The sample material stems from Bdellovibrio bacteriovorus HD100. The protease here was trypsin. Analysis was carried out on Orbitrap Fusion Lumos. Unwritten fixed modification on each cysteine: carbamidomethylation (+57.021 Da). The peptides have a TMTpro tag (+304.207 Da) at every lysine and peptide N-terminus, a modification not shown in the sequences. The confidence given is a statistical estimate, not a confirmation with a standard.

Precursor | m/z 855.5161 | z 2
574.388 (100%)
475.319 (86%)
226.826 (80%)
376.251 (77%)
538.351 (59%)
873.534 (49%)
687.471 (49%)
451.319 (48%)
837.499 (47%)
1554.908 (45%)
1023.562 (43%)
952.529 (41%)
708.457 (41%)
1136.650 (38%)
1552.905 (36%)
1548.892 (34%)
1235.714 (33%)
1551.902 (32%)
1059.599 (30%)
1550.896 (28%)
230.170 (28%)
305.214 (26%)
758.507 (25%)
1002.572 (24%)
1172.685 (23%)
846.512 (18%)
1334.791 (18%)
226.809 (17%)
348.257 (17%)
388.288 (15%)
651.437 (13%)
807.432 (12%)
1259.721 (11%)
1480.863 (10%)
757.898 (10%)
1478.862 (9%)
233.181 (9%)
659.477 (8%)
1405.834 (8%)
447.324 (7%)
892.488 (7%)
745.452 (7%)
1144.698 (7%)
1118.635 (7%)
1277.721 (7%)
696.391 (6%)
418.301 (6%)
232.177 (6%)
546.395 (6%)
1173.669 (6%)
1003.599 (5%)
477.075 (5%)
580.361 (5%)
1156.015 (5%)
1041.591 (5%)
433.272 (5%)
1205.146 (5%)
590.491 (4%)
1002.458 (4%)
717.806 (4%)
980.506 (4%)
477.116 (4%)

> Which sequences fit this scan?
#1 AVVLADEGISK (confidence 0.99)

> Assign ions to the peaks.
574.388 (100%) [b3]
475.319 (86%) [b2]
226.826 (80%) [none]
376.251 (77%) [b1]
538.351 (59%) [y2]
873.534 (49%) [b6]
687.471 (49%) [b4]
451.319 (48%) [y1]
837.499 (47%) [y5]
1554.908 (45%) [none]
1023.562 (43%) [y7]
952.529 (41%) [y6]
708.457 (41%) [y4]
1136.650 (38%) [y8]
1552.905 (36%) [none]
1548.892 (34%) [none]
1235.714 (33%) [y9]
1551.902 (32%) [none]
1059.599 (30%) [b8]
1550.896 (28%) [none]
230.170 (28%) [none]
305.214 (26%) [cleaved tag]
758.507 (25%) [b5]
1002.572 (24%) [b7]
1172.685 (23%) [b9]
846.512 (18%) [parent-H2O++]
1334.791 (18%) [y10]
226.809 (17%) [none]
348.257 (17%) [a1]
388.288 (15%) [none]
651.437 (13%) [y3]
807.432 (12%) [none]
1259.721 (11%) [b10]
1480.863 (10%) [none]
757.898 (10%) [none]
1478.862 (9%) [none]
233.181 (9%) [none]
659.477 (8%) [a4]
1405.834 (8%) [none]
447.324 (7%) [a2]
892.488 (7%) [none]
745.452 (7%) [none]
1144.698 (7%) [none]
1118.635 (7%) [y8-H2O]
1277.721 (7%) [none]
696.391 (6%) [none]
418.301 (6%) [none]
232.177 (6%) [none]
546.395 (6%) [a3]
1173.669 (6%) [none]
1003.599 (5%) [none]
477.075 (5%) [none]
580.361 (5%) [none]
1156.015 (5%) [none]
1041.591 (5%) [b8-H2O]
433.272 (5%) [none]
1205.146 (5%) [none]
590.491 (4%) [none]
1002.458 (4%) [none]
717.806 (4%) [none]
980.506 (4%) [none]
477.116 (4%) [none]